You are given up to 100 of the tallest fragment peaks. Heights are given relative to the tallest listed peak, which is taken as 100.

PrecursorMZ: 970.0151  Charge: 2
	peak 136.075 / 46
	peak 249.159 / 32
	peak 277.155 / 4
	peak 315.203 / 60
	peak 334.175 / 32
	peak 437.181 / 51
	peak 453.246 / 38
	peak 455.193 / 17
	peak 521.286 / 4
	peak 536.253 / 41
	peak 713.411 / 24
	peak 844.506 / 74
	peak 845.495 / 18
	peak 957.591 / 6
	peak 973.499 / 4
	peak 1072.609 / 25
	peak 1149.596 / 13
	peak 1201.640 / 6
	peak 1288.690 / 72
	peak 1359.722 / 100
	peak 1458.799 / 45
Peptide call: YLGFVASEDLPLLFAGAR
Estimated confidence: secure
Alternatives: none in contention
Molecular formula: C92H139N21O25
Monoisotopic mass: 1938.0251 Da
Error: -4.9 ppm
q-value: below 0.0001
Source protein: Glycosyl transferase WbpY (wbpY, Q88LX6)
Residues: 264-281
Organism: Pseudomonas putida
Observed mass: 1938.016 Da
Fragment assignments: 136.075 immonium Y | 249.159 a2 | 277.155 b2 | 334.175 b3 | 521.286 y5 | 844.506 y8 | 957.591 y9 | 1072.609 y10 | 1201.640 y11 | 1288.690 y12 | 1359.722 y13 | 1458.799 y14

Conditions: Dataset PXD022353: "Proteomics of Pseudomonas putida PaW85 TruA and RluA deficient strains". Sample source (organism): Pseudomonas putida KT2440. Sample conditions: strain: PaW85 (KT2440 isogenic); material: whole cells; genotype: wild type; medium: M9 glucose + casamino acids; time: mid-log phase. Digested with trypsin. The mass spectrometer was LTQ Orbitrap XL.